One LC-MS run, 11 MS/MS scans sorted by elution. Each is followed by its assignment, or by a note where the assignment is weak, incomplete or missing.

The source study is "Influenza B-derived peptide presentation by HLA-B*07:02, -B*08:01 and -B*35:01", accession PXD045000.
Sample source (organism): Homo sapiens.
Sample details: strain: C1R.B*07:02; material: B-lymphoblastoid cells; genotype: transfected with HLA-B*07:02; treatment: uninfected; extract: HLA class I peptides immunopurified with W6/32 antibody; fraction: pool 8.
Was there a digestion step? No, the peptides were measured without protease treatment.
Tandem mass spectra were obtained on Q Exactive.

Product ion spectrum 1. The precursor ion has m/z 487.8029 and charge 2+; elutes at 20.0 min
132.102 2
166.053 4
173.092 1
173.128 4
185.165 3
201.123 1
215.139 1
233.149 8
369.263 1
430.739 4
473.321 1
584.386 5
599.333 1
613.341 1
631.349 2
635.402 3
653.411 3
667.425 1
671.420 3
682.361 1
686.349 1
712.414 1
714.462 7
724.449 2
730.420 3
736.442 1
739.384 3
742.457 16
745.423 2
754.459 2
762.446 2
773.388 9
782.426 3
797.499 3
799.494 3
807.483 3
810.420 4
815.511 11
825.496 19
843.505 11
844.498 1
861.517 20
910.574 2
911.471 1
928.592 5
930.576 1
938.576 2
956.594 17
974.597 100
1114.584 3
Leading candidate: IVRSKSATL
Estimated probability: 99%
Peaks accounted for:
132.102: y(1)
185.165: a(2)
215.139: y(2)-H2O
233.149: y(2)
369.263: b(3)
584.386: b(5)
653.411: b(6)-H2O
671.420: b(6)
714.462: a(7)
724.449: b(7)-H2O
742.457: b(7)
745.423: y(7)-NH3
762.446: y(7)
815.511: a(8)
825.496: b(8)-H2O
843.505: b(8)
861.517: y(8)
974.597: p

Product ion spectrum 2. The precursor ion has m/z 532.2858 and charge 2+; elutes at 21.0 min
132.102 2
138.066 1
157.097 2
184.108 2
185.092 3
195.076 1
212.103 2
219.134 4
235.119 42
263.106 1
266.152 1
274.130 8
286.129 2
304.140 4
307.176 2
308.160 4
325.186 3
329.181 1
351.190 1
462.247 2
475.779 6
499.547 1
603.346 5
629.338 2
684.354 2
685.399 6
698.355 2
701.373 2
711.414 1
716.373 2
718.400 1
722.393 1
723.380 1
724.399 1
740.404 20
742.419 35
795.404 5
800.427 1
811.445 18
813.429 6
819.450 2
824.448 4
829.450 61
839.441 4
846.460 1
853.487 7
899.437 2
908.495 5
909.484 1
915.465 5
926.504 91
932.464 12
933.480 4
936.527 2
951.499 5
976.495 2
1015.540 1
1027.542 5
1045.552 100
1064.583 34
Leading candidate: HPSGPARTQL
Estimated probability: 98%
Peaks accounted for:
132.102: y(1)
157.097: internal PS-CO
185.092: internal PS
235.119: b(2)
304.140: b(3)-H2O
685.399: y(6)
742.419: y(7)
811.445: y(8)-H2O
829.450: y(8)
908.495: y(9)-H2O
909.484: y(9)-NH3
926.504: y(9)
932.464: b(9)
Looks chimeric with: NPLHKQQSL, 2+, precursor 532.80. Ions: b(2) 212.103, y(2) 219.134, b(3) 325.186, b(4) 462.247, y(5) 603.346, b(6) 718.400, y(6) 740.404, b(7) 846.460, y(7) 853.487

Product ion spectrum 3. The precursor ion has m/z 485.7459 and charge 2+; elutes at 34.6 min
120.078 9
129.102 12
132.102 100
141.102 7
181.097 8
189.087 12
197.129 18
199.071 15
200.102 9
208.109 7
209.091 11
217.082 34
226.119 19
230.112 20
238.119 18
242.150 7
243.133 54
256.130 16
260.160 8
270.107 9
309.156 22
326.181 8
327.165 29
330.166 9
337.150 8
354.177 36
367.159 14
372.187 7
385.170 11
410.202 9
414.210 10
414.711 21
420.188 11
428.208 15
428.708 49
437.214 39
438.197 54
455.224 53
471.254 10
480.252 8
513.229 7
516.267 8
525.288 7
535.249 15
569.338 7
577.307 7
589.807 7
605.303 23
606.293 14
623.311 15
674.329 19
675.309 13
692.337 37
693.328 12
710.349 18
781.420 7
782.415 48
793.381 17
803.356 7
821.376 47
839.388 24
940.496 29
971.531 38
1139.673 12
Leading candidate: QPTQPASEL
Estimated probability: 95%
Peaks accounted for:
132.102: y(1)
189.087: internal SE-CO
199.071: internal SE-H2O
208.109: b(2)-H2O
209.091: b(2)-NH3
217.082: internal SE
226.119: b(2)
230.112: internal TQ
238.119: internal PAS-H2O
243.133: y(2)-H2O
256.130: internal PAS
309.156: b(3)-H2O
327.165: b(3)
330.166: y(3)-H2O
385.170: internal PASE
437.214: b(4)-H2O
438.197: b(4)-NH3
455.224: b(4)
516.267: y(5)
535.249: b(5)-NH3
605.303: b(6)-H2O
606.293: b(6)-NH3
623.311: b(6)
692.337: b(7)-H2O
693.328: b(7)-NH3
710.349: b(7)
821.376: b(8)-H2O
839.388: b(8)

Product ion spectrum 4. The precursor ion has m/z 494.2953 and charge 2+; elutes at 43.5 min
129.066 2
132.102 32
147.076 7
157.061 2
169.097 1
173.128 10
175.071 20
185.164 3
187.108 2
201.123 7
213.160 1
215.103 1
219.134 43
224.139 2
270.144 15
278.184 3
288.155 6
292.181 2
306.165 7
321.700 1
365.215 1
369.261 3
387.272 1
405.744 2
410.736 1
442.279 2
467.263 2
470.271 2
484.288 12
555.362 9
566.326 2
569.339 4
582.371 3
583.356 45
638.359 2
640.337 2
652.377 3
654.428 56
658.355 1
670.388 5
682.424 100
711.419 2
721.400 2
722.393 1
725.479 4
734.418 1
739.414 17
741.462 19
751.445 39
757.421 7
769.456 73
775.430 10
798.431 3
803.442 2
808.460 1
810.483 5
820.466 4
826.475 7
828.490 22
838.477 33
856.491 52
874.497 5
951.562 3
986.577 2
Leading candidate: LVRDVVSSL
Estimated probability: 98%
Peaks accounted for:
132.102: y(1)
147.076: internal SS-CO
157.061: internal SS-H2O
169.097: internal VS-H2O
175.071: internal SS
185.164: a(2)
187.108: internal VS
201.123: y(2)-H2O
213.160: b(2)
215.103: internal DV
219.134: y(2)
288.155: y(3)-H2O
292.181: b(5)(2+)
306.165: y(3)
369.261: b(3)
467.263: b(4)-NH3
470.271: internal VRDV
484.288: b(4)
555.362: a(5)
566.326: b(5)-NH3
583.356: b(5)
654.428: a(6)
682.424: b(6)
741.462: a(7)
751.445: b(7)-H2O
757.421: y(7)-H2O
769.456: b(7)
775.430: y(7)
828.490: a(8)
838.477: b(8)-H2O
856.491: b(8)
874.497: y(8)

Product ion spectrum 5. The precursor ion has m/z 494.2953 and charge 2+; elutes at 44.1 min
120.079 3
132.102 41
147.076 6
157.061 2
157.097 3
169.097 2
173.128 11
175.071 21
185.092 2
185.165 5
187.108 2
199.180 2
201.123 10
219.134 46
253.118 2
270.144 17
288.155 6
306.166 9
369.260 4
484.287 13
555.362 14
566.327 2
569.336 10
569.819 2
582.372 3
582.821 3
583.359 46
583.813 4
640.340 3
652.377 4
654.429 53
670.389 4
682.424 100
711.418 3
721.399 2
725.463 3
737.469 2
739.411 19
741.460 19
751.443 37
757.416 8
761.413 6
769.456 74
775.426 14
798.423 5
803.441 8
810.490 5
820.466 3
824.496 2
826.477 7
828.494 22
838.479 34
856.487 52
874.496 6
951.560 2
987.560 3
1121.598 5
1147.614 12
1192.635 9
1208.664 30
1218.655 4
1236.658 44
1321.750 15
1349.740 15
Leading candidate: LVRDVVSSL
Estimated probability: 99%
Peaks accounted for:
132.102: y(1)
147.076: internal SS-CO
157.061: internal SS-H2O
169.097: internal VS-H2O
175.071: internal SS
185.165: a(2)
187.108: internal VS
201.123: y(2)-H2O
219.134: y(2)
288.155: y(3)-H2O
306.166: y(3)
369.260: b(3)
484.287: b(4)
555.362: a(5)
566.327: b(5)-NH3
583.359: b(5)
654.429: a(6)
682.424: b(6)
741.460: a(7)
751.443: b(7)-H2O
757.416: y(7)-H2O
769.456: b(7)
775.426: y(7)
828.494: a(8)
838.479: b(8)-H2O
856.487: b(8)
874.496: y(8)

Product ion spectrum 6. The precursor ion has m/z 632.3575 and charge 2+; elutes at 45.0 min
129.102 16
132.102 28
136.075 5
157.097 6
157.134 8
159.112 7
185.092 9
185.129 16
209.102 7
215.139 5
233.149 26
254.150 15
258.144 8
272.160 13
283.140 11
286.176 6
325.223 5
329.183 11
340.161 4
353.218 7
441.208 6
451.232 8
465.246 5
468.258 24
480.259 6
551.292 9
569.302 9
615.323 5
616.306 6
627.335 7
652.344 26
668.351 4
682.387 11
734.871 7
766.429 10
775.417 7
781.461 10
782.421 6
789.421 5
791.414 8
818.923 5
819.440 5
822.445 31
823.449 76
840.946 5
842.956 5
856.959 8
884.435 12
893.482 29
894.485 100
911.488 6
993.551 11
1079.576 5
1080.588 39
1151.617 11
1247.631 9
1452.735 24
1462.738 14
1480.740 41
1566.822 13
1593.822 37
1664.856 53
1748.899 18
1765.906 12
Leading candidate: IASVAGLTAAAYR
Estimated probability: 99%
Peaks accounted for:
136.075: Y immonium
157.134: a(2)
185.129: b(2)
254.150: b(3)-H2O
272.160: b(3)
353.218: b(4)-H2O
480.259: y(4)
551.292: y(5)
652.344: y(6)
822.445: y(8)
893.482: y(9)
1079.576: y(11)

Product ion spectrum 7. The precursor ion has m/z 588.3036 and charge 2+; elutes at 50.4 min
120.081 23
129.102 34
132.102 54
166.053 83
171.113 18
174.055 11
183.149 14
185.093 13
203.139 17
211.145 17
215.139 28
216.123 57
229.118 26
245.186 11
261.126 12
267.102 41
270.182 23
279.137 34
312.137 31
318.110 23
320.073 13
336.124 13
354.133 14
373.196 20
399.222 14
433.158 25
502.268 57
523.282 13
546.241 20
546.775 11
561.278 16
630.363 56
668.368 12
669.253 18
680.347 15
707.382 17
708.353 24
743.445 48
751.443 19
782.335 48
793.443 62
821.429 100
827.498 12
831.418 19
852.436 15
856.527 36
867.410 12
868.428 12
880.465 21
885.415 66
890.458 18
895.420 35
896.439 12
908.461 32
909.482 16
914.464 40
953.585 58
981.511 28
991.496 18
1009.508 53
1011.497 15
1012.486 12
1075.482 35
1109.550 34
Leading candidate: no peptide assigned

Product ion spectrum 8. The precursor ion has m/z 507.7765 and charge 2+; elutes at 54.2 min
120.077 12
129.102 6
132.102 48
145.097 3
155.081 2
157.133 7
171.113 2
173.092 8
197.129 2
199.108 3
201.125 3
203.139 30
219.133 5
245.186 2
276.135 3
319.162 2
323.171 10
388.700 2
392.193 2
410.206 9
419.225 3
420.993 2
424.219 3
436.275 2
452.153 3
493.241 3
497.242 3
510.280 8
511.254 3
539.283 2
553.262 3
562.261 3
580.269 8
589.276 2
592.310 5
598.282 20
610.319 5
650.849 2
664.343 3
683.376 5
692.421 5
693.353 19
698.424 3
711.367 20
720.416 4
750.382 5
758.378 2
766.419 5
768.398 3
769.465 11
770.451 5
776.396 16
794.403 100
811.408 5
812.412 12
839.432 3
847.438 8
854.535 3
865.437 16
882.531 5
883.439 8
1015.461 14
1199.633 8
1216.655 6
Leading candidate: TPGPASSLTAL
Estimated probability: 98%
Peaks accounted for:
132.102: y(1)
145.097: internal TA-CO
155.081: internal PG
171.113: a(2)
173.092: internal TA
199.108: b(2)
201.125: internal SL
203.139: y(2)
323.171: internal PGPA
410.206: internal PGPAS
424.219: b(5)
493.241: b(6)-H2O
511.254: b(6)
580.269: b(7)-H2O
598.282: b(7)
683.376: a(8)
693.353: b(8)-H2O
711.367: b(8)
794.403: b(9)-H2O
812.412: b(9)
865.437: b(10)-H2O

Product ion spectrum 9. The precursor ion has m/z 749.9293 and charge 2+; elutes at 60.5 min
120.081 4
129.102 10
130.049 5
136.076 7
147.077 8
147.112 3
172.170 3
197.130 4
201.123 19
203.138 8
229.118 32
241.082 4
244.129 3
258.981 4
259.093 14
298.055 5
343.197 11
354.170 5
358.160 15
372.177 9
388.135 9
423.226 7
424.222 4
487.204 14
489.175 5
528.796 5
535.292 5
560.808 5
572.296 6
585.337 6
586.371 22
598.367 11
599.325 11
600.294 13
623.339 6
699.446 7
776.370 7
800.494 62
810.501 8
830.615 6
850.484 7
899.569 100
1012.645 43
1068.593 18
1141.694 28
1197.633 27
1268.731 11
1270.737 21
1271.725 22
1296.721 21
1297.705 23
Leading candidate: VEEEIVTLRQVLA
Estimated probability: 99%
Peaks accounted for:
201.123: a(2)
203.138: y(2)
229.118: b(2)
241.082: internal EE-H2O
259.093: internal EE
358.160: b(3)
372.177: internal EEI
388.135: internal EEE
487.204: b(4)
535.292: b(9)(2+)
572.296: a(5)
586.371: y(5)
599.325: b(10)(2+)
600.294: b(5)
699.446: y(6)
800.494: y(7)
899.569: y(8)
1012.645: y(9)
1141.694: y(10)
1197.633: b(10)
1270.737: y(11)
1296.721: b(11)

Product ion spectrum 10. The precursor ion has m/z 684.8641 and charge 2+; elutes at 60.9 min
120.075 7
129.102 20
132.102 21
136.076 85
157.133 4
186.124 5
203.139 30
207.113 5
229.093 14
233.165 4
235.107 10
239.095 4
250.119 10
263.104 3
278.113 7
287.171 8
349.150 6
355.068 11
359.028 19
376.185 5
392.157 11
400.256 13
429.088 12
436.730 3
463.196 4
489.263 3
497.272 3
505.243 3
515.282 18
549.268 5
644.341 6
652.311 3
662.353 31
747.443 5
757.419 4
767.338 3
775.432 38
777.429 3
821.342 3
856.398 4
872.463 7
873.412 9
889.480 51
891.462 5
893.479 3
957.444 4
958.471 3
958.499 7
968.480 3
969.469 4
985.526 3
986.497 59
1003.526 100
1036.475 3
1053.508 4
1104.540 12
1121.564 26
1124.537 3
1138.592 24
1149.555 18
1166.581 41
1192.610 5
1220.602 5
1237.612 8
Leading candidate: TGKIDFLNNYAL
Estimated probability: 99%
Peaks accounted for:
132.102: y(1)
136.076: Y immonium
186.124: internal GK
203.139: y(2)
207.113: internal YA-CO
229.093: internal NN
235.107: internal YA
250.119: internal NY-CO
263.104: internal DF
278.113: internal NY
287.171: b(3)
349.150: internal NYA
376.185: internal IDF
392.157: internal NNY
400.256: b(4)
436.730: b(8)-NH3(2+)
463.196: internal NNYA
497.272: b(5)-H2O
505.243: internal LNNY
515.282: b(5)
644.341: b(6)-H2O
662.353: b(6)
747.443: a(7)
757.419: b(7)-H2O
775.432: b(7)
872.463: b(8)-NH3
889.480: b(8)
969.469: y(8)
986.497: b(9)-NH3
1003.526: b(9)
1138.592: a(10)
1149.555: b(10)-NH3
1166.581: b(10)
1220.602: b(11)-NH3
1237.612: b(11)

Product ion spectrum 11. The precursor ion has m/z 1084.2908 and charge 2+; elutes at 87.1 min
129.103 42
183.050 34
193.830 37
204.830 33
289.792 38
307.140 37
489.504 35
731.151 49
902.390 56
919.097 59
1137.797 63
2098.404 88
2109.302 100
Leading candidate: unidentified